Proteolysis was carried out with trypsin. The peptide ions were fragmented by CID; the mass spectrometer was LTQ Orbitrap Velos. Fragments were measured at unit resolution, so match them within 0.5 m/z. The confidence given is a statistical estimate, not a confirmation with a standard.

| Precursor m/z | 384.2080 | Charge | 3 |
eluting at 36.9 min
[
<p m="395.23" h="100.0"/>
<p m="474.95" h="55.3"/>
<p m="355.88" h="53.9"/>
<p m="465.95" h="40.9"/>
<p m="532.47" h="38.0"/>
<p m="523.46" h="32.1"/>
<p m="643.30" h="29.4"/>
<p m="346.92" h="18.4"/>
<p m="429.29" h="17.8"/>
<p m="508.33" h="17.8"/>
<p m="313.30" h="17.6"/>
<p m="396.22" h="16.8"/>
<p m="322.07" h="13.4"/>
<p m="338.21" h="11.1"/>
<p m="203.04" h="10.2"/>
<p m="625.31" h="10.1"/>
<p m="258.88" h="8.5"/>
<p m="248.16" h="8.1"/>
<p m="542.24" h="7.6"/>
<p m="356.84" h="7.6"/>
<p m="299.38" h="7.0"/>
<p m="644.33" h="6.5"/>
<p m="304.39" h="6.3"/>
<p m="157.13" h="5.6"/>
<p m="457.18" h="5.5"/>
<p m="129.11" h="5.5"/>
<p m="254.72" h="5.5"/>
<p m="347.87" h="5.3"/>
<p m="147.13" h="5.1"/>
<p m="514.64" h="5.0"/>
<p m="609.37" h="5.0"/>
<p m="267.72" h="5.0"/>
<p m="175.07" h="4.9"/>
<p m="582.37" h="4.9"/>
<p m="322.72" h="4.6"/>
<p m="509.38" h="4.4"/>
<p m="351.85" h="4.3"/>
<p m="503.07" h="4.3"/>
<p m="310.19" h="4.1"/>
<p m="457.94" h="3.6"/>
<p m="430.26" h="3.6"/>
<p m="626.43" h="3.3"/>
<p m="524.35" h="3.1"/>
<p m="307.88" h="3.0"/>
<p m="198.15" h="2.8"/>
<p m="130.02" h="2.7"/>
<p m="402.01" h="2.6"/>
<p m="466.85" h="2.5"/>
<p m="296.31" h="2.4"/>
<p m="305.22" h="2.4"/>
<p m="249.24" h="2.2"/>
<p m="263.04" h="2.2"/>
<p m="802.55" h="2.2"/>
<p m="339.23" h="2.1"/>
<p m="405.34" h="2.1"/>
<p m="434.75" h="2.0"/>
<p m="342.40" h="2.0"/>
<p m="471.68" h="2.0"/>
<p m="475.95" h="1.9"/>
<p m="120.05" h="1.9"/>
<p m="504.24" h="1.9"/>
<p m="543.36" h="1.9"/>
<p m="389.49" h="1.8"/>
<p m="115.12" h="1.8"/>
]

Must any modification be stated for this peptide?
No.

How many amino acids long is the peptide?
The peptide is 10 residues long.

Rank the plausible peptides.
SDKPNTLFTK
Confidence: near certain

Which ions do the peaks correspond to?
120.05 = imm F, 129.11 = y1-H2O, 147.13 = y1, 175.07 = a2, 203.04 = b2, 248.16 = y2, 313.30 = b6-H2O²⁺, 322.07 = b6²⁺, 395.23 = y3, 396.22 = y3 iso1, 465.95 = y8-H2O²⁺, 474.95 = y8²⁺, 508.33 = y4, 509.38 = y4 iso1, 523.46 = y9-H2O²⁺, 532.47 = y9²⁺, 542.24 = b5, 543.36 = b5 iso1, 609.37 = y5, 625.31 = b6-H2O, 626.43 = b6-H2O iso1, 643.30 = b6, 644.33 = b6 iso1

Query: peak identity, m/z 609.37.
The signal at m/z 609.37 is annotated y5: the last 5 residues (TLFTK), charge 1+.

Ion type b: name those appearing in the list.
b2, b5 and b6.

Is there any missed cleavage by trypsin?
There are none.

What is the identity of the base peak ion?
Identity of m/z 395.23: y3 - the last 3 residues (FTK), charge 1+.